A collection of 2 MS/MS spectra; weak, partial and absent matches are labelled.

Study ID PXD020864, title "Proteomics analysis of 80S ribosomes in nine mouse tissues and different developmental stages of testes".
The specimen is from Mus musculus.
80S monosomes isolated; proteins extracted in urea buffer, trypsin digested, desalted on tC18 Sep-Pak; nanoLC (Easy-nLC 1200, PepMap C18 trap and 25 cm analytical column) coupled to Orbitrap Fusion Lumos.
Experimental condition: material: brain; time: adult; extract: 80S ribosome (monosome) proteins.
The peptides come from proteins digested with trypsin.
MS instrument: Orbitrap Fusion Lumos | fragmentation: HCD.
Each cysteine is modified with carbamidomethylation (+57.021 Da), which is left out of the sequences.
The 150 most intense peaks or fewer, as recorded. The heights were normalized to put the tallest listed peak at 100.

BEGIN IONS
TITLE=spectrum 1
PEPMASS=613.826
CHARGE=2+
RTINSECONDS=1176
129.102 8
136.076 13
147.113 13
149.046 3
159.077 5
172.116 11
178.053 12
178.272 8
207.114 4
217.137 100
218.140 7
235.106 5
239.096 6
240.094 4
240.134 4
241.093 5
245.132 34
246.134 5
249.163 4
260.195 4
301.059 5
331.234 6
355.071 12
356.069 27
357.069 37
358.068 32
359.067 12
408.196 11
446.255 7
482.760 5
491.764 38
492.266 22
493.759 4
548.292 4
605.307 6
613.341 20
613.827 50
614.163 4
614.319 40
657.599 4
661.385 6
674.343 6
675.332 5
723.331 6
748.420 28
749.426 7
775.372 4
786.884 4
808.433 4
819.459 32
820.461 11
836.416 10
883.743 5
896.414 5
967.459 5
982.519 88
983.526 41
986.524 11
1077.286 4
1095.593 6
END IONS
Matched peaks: [(147.113, "y1"), (260.195, "y2"), (331.234, "y3"), (446.255, "y4"), (661.385, "y6"), (748.420, "y7"), (819.459, "y8"), (982.519, "y9"), (491.764, "y9(2+)"), (1095.593, "y10"), (245.132, "b2"), (408.196, "b3"), (896.414, "b8"), (967.459, "b9"), (129.102, "y1-H2O"), (482.760, "y9-H2O(2+)"), (217.137, "a2"), (605.307, "p-NH3(2+)"), (613.827, "p(2+)"), (159.077, "int AS"), (207.114, "int YA-CO"), (235.106, "int YA"), (136.076, "Y immonium"), (218.140, "a2+i"), (246.134, "b2+i"), (492.266, "y9(2+)+i"), (749.426, "y7+i"), (820.461, "y8+i"), (983.526, "y9+i")]
Proposed sequence: MIYASSKDAIK
Match confidence: 99%
Chemical formula: C54H91N13O17S
Matched intensity: 64%
Observed mass: 1225.637 Da
Order not fixed by the main ion series: S6-K7

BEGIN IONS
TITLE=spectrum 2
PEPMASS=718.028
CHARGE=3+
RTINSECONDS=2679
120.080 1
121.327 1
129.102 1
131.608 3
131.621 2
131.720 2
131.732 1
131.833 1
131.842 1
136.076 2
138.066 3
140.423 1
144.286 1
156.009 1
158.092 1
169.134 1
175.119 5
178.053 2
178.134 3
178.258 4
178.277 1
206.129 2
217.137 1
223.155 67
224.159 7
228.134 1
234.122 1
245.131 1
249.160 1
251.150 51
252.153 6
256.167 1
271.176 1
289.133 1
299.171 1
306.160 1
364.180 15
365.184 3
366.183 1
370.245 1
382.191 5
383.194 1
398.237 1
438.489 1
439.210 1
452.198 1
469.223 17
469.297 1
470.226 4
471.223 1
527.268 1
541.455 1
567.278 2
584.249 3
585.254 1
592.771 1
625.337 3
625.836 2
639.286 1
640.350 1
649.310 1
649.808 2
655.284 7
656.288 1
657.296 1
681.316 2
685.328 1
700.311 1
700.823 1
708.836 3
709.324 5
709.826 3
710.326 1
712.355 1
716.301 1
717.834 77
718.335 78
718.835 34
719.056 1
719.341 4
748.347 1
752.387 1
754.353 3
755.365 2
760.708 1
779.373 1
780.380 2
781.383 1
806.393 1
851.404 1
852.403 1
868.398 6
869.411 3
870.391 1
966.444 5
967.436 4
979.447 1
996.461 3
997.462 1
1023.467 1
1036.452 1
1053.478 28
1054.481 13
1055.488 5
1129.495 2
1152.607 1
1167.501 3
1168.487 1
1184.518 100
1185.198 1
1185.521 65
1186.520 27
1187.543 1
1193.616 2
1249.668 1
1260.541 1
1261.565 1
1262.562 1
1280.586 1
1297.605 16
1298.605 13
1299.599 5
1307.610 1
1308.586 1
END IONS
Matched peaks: [(175.119, "y1"), (527.268, "y5"), (640.350, "y6"), (1152.607, "y11"), (1249.668, "y12"), (625.337, "y12(2+)"), (712.355, "y14(2+)"), (228.134, "b3"), (299.171, "b4"), (398.237, "b5"), (158.092, "y1-NH3"), (271.176, "a4"), (370.245, "a5"), (625.836, "y12(2+)+i")]
Proposed sequence: LGGAVEDSSSPPSTLNLSGAHR
Match confidence: 60%
Close rivals: another sequence or form [40%]
Observed mass: 2151.062 Da
Likely also present: HIMGQNVADYMR [z=2] - b2 251.150, y2 306.160, b3 382.191, b4 439.210, y3 469.223, y4 584.249, y5 655.284, b6 681.316, y6 754.353, b7 780.380, y7 868.398, b9 966.444, y8 996.461, y9 1053.478, y10 1184.518, y11 1297.605